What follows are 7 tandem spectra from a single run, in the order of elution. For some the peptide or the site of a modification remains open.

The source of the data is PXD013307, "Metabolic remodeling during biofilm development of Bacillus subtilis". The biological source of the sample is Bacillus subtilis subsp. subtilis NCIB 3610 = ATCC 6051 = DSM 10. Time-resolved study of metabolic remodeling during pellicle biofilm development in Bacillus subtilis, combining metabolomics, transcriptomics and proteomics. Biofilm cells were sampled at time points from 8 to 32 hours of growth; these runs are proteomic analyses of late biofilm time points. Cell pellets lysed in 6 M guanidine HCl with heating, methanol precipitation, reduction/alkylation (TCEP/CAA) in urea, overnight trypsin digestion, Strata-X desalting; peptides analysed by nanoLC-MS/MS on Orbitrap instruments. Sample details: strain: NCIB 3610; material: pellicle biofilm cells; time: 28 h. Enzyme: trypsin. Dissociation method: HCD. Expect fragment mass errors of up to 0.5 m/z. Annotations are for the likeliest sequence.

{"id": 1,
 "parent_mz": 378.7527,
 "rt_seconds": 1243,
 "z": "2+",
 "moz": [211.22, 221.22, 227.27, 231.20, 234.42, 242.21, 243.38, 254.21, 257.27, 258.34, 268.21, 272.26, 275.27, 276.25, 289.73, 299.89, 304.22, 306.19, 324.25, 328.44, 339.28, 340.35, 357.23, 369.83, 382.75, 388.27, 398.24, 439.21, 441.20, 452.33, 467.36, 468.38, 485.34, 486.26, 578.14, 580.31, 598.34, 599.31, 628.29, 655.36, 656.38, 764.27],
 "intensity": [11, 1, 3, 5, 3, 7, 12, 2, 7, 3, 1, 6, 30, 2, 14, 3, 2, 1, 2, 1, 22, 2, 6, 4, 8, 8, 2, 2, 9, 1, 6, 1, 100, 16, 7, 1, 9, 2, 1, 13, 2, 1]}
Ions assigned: 275.27 is y2+ | 388.27 is y3+ | 485.34 is y4+ | 243.38 is y4++ | 598.34 is y5+ | 299.89 is y5++ | 655.36 is y6+ | 272.26 is b3+ | 257.27 is y2-H2O+ | 467.36 is y4-H2O+ | 369.83 is parent-H2O++ | 486.26 is y4+ isotope | 599.31 is y5+ isotope | 656.38 is y6+ isotope
Putative peptide: TGIPLKK, probable
Modified residues: none
Molecular formula: C35H65N9O9
Theoretical neutral mass: 755.4905 Da
Error: +0.4 ppm
Organism: Bacillus subtilis
Residues whose order the peaks leave open: none

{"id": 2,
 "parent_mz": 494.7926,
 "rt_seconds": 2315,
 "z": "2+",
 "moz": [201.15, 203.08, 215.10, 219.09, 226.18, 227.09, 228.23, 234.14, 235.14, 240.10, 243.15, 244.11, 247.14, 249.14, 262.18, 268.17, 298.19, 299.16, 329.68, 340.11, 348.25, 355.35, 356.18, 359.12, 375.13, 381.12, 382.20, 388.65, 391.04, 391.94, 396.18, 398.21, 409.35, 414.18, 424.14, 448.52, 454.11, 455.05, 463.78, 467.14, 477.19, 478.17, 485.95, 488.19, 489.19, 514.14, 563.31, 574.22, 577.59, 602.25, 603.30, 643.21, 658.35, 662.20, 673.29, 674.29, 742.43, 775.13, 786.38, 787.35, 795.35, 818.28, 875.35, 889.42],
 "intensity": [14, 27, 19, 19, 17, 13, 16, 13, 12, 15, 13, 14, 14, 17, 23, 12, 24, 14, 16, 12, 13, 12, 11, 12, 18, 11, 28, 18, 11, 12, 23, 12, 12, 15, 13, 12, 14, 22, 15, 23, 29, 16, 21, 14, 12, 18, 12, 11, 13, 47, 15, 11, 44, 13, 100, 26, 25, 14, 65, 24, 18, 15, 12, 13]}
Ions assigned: 262.18 is y2+ | 375.13 is y3+ | 488.19 is y4+ | 602.25 is y5+ | 673.29 is y6+ | 786.38 is y7+ | 203.08 is b2+ | 485.95 is parent-H2O++ | 603.30 is y5+ isotope | 674.29 is y6+ isotope | 787.35 is y7+ isotope
Putative peptide: TTIANLISR, probable
Modified residues: none
Molecular formula: C42H77N13O14
Theoretical neutral mass: 987.5713 Da
Error: -0.7 ppm
Organism: Bacillus subtilis
Residues whose order the peaks leave open: S8-R9

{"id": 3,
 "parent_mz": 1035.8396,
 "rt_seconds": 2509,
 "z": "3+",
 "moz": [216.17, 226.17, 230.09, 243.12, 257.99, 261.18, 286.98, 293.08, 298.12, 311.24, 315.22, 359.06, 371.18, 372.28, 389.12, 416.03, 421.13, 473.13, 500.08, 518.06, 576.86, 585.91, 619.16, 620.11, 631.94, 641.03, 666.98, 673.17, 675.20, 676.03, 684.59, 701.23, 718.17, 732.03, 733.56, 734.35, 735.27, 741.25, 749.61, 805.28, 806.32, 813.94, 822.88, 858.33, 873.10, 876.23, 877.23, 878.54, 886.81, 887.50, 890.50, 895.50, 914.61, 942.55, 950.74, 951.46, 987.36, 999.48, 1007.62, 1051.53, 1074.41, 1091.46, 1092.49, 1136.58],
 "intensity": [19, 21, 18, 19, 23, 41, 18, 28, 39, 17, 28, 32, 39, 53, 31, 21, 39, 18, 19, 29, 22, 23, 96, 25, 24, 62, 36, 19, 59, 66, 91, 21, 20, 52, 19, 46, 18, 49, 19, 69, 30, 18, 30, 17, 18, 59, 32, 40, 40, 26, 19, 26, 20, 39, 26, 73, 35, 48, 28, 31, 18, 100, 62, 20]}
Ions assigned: none made
Putative peptide: unassigned

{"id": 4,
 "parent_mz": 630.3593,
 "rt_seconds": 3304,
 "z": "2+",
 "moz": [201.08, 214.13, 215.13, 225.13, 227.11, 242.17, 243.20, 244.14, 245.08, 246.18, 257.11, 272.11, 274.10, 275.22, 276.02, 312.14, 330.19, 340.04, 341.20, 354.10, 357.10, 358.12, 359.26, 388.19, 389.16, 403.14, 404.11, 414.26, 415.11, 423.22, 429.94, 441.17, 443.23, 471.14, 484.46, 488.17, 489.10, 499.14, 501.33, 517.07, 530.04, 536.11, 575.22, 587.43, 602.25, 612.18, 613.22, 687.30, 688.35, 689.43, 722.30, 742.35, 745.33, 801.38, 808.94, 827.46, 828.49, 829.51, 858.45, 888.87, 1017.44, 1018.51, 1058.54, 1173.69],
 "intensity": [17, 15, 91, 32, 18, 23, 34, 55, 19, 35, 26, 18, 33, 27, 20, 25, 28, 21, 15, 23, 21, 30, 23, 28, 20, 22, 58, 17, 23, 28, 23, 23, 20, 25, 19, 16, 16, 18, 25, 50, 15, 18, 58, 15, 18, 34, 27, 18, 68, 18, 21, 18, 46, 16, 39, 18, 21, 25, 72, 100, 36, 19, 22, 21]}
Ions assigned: 246.18 is y2+ | 488.17 is y4+ | 575.22 is y5+ | 688.35 is y6+ | 801.38 is y7+ | 1017.44 is y9+ | 243.20 is b2+ | 225.13 is b2-H2O+ | 354.10 is b3-H2O+ | 441.17 is b4-H2O+ | 215.13 is a2+ | 689.43 is y6+ isotope | 1018.51 is y9+ isotope
Putative peptide: EIESLISEIVK, confident
Modified residues: none
Molecular formula: C56H98N12O20
Theoretical neutral mass: 1258.7020 Da
Error: +1.6 ppm
Organism: Bacillus subtilis
Residues whose order the peaks leave open: E1-I2, E3-S4, E8-I9, V10-K11

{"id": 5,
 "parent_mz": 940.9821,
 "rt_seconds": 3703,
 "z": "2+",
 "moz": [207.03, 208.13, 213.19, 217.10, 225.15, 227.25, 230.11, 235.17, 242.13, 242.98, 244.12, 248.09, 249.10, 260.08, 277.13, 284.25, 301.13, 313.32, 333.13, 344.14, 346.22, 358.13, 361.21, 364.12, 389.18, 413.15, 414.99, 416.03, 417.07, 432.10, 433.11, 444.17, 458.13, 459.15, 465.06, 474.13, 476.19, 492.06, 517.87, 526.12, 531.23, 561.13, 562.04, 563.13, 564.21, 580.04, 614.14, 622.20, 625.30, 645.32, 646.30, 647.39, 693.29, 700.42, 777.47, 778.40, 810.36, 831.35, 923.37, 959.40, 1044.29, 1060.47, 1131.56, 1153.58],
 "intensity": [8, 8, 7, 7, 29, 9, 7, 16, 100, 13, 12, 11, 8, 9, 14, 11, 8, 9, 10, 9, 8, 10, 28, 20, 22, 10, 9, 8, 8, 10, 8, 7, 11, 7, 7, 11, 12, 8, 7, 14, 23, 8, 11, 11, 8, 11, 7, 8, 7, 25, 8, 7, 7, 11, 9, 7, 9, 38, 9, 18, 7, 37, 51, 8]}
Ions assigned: none made
Putative peptide: no peptide assigned

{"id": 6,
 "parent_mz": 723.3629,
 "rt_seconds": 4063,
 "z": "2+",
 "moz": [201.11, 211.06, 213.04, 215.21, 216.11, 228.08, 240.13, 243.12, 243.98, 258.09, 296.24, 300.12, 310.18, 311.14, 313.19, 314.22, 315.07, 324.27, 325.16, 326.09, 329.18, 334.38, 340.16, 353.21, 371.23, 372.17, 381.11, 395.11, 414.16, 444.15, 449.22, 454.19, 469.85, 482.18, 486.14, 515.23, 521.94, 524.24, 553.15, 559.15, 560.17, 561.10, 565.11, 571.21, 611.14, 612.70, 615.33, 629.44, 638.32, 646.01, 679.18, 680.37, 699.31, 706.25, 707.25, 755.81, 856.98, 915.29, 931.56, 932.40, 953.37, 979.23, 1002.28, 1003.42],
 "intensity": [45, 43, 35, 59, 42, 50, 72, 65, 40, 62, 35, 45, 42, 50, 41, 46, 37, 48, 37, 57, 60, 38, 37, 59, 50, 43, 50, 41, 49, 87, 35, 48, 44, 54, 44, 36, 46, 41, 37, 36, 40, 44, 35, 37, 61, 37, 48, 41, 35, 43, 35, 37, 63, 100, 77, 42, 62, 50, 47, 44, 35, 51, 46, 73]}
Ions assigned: none made
Putative peptide: not identified

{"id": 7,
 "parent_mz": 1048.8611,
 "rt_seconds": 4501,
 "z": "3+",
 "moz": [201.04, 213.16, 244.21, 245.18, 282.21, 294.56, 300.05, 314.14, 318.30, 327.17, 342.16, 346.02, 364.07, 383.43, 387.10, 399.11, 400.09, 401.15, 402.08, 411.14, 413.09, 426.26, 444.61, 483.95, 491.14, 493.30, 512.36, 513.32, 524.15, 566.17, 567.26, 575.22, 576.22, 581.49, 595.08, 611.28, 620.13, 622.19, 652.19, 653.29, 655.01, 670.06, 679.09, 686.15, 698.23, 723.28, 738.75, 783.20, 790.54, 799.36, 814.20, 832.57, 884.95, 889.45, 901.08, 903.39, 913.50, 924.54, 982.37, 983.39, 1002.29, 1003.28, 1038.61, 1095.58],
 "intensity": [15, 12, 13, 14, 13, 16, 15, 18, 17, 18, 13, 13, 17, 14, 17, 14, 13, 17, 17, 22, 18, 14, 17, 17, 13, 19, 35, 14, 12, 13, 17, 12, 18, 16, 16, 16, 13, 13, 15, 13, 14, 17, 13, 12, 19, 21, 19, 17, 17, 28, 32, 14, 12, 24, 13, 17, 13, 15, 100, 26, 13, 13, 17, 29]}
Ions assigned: none made
Putative peptide: unknown